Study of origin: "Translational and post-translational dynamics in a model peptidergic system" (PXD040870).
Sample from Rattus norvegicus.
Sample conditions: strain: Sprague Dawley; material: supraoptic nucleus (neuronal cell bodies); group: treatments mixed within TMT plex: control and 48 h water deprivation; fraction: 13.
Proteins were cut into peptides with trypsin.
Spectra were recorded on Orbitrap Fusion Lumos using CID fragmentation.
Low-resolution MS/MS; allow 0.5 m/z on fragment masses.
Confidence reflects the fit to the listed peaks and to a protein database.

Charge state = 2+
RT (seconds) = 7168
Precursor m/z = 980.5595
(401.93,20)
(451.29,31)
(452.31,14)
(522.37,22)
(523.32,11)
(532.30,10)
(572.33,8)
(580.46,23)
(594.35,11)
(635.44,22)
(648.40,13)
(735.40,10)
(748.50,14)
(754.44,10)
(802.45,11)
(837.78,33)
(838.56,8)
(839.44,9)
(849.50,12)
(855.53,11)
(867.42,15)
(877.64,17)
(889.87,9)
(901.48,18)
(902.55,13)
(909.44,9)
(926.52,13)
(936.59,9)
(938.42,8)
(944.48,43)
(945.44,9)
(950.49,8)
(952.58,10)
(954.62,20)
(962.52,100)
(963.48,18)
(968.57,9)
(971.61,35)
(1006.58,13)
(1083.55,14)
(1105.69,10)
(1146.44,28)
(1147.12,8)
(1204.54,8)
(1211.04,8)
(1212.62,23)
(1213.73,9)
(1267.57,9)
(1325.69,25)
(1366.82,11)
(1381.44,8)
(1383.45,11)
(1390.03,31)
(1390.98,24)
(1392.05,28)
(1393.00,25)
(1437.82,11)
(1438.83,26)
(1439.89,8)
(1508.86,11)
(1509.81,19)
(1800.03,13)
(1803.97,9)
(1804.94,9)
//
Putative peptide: (tmtpro)-FAAC(cam)TVEEILAK(tmtpro)
Assignment confidence: 0.99
Formula: C76[13C]14H148N16[15N]4O25S | Monoisotopic mass: 1959.0996 Da | Backbone bonds with an ion: 11 of 11 | Neutral mass: 1959.104 Da | Residues whose order the peaks leave open: none
Fragment assignments: 451.29 y1, 452.31 b1, 522.37 y2, 523.32 b2, 594.35 b3, 635.44 y3, 748.50 y4, 754.44 b4, 855.53 b5, 877.64 y5, 926.52 a6, 936.59 b6-H2O, 954.62 b6, 971.61 p-H2O^2, 1006.58 y6, 1083.55 b7, 1105.69 y7, 1212.62 b8, 1213.73 b8+i, 1325.69 b9, 1366.82 y9, 1437.82 y10, 1438.83 b10, 1439.89 b10+i, 1508.86 y11, 1509.81 b11